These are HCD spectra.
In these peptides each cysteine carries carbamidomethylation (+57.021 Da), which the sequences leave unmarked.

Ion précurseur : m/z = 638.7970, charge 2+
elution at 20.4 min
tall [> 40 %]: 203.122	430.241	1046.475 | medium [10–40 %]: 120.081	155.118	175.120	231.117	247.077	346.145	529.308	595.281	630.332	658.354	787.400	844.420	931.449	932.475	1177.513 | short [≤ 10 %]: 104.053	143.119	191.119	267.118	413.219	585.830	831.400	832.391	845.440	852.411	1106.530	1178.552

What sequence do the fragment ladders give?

Neutral precursor mass: 1275.579 Da, from m/z 638.7970 at charge 2+.

y ladder, read from the C-terminal end, beginning with water plus a proton (19.018):
y1 175.120: +156.102 = R
y? 430.241: +255.121 = unidentified residues
y? 529.308: +99.067 = V
y? 658.354: +129.046 = E
y? 787.400: +129.046 = E
y? 844.420: +57.020 = G
y? 931.449: +87.029 = S
y? 1046.475: +115.026 = D
y? 1177.513: +131.038 = M
End of the y ladder to MH+: 99.07 = V

b fragments, read from the N-terminus, starting with one proton (1.007):
b2 231.117: +230.110 = a gap that fits E + T, or M + V (order open)
b3 346.145: +115.028 = D

These singly charged ions give only part of the sequence: VMDSGEEV[255.121]R.

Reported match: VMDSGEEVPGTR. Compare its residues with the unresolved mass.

Gap 255.121 -> PGT (255.122)
Peptide mass: 1275.577 Da (calculated).

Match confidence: very strong, 99%
Assigned peaks: {"104.053": "immonium M", "175.120": "y1", "203.122": "a2", "231.117": "b2", "247.077": "internal MD", "346.145": "b3", "413.219": "y4-NH3", "430.241": "y4", "529.308": "y5", "658.354": "y6", "787.400": "y7", "844.420": "y8", "931.449": "y9", "1046.475": "y10", "1177.513": "y11"}